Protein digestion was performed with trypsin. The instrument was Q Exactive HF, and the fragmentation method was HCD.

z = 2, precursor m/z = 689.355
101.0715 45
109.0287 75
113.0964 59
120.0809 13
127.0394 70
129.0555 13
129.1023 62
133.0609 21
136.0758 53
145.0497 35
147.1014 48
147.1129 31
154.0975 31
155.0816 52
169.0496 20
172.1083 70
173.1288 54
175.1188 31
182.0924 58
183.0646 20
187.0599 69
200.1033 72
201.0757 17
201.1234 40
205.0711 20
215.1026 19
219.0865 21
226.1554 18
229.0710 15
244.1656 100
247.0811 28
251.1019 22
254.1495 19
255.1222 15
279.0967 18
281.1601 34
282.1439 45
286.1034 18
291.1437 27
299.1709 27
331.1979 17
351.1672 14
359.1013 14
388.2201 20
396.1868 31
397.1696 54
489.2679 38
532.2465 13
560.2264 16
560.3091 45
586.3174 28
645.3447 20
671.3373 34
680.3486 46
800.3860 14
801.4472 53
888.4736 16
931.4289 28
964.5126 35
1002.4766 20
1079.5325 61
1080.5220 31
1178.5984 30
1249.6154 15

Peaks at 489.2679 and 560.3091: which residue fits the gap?
Gap of 71.0412 observed, consistent with residue mass 71.0371 for alanine (A).

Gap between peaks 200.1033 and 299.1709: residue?
The difference is 99.0676, which corresponds to valine (V), residue mass 99.0684.

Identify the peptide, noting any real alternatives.
QAVDYLQATGSPK
Estimated confidence: 99%

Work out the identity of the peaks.
a1 (101.07), y1-H2O (129.10), imm. Y (136.08), y1 (147.11), a2 (172.11), b2-H2O (182.09), b2 (200.10), int VD (215.10), y2-H2O (226.16), y2 (244.17), int DY-CO (251.10), int DY (279.10), b3-H2O (281.16), b3-NH3 (282.14), b3 (299.17), y3 (331.20), y4 (388.22), b4-H2O (396.19), b4-NH3 (397.17), y5 (489.27), y6 (560.31), y7-NH3 (671.34), precursor-H2O 2+ (680.35), b7-H2O (800.39), y8 (801.45), y9 (964.51), y10 (1079.53), y11 (1178.60)

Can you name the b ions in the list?
b2 and b3.

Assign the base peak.
The m/z 244.1656 peak is y2, meaning the last 2 residues (PK), charge 1+.

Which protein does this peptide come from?
Dienelactone hydrolase domain-containing protein (CHLRE_06g294000v5, A0A2K3DQG5), residues 88 to 100.

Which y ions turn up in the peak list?
y1, y2, y3, y4, y5, y6, y8, y9, y10 and y11.